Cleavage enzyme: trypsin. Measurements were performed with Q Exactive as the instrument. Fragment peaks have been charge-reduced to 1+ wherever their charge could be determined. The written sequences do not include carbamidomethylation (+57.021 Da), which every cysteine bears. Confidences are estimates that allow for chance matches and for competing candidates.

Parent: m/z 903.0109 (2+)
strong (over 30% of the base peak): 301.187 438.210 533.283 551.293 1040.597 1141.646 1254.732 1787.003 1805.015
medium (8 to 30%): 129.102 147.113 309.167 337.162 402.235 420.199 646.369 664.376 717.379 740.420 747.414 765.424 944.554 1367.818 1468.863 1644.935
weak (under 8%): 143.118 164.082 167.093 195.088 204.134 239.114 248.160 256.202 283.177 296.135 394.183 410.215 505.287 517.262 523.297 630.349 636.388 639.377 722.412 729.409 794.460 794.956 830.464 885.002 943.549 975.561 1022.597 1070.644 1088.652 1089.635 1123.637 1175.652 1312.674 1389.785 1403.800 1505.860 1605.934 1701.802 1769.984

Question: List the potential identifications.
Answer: AAGHTILTPLISLDTPGK [99%]

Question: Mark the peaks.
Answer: 129.102 (y(1)-18); 147.113 (y(1)); 167.093 (internal GH-28); 195.088 (internal GH); 204.134 (y(2)); 239.114 (internal HT); 283.177 (y(3)-18); 296.135 (internal GHT); 301.187 (y(3)); 309.167 (a(4)); 337.162 (b(4)); 402.235 (y(4)); 410.215 (a(5)); 420.199 (b(5)-18); 438.210 (b(5)); 517.262 (y(5)); 523.297 (a(6)); 533.283 (b(6)-18); 551.293 (b(6)); 630.349 (y(6)); 646.369 (b(7)-18); 664.376 (b(7)); 717.379 (y(7)); 747.414 (b(8)-18); 765.424 (b(8)); 794.460 (y(15)-18^2); 794.956 (y(15)-17^2); 830.464 (y(8)); 943.549 (y(9)); 975.561 (b(10)); 1022.597 (y(10)-18); 1040.597 (y(10)); 1070.644 (b(11)-18); 1088.652 (b(11)); 1123.637 (y(11)-18); 1141.646 (y(11)); 1254.732 (y(12)); 1367.818 (y(13)); 1403.800 (b(14)); 1468.863 (y(14)); 1605.934 (y(15)); 1644.935 (y(16)-18); 1805.015 (precursor)

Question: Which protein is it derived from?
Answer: VOC domain-containing protein (NEMVEDRAFT_v1g179620, A7RM33), residues 216 to 233.